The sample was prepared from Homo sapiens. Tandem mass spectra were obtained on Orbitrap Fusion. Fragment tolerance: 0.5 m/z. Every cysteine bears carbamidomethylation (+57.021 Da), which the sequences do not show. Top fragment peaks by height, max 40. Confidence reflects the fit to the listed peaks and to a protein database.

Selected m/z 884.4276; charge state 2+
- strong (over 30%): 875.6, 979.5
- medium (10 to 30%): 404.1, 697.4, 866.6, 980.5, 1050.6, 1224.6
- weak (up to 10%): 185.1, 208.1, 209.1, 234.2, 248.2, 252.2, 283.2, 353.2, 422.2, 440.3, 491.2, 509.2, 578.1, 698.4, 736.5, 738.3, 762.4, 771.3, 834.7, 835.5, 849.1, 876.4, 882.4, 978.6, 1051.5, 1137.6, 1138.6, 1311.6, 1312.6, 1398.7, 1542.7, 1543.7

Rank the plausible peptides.
QPGSSSSSAPGQPSTGVAR(+10.01) [0.99]

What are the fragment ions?
185.1: y(1)
208.1: b(2)-H2O
283.2: b(3)
353.2: b(4)-NH3
440.3: b(5)-NH3
697.4: y(7)
698.4: y(7) isotope
771.3: b(9)-H2O
875.6: precursor-H2O++
882.4: y(9)
979.5: y(10)
980.5: y(10) isotope
1050.6: y(11)
1051.5: y(11) isotope
1137.6: y(12)
1138.6: y(12) isotope
1224.6: y(13)
1311.6: y(14)
1312.6: y(14) isotope
1398.7: y(15)
1542.7: y(17)
1543.7: y(17) isotope

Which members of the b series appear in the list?
b3.

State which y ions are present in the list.
y1, y7, y9, y10, y11, y12, y13, y14, y15 and y17.

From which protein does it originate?
Protein SPT2 homolog (SPTY2D1, Q68D10), residues 370 to 388.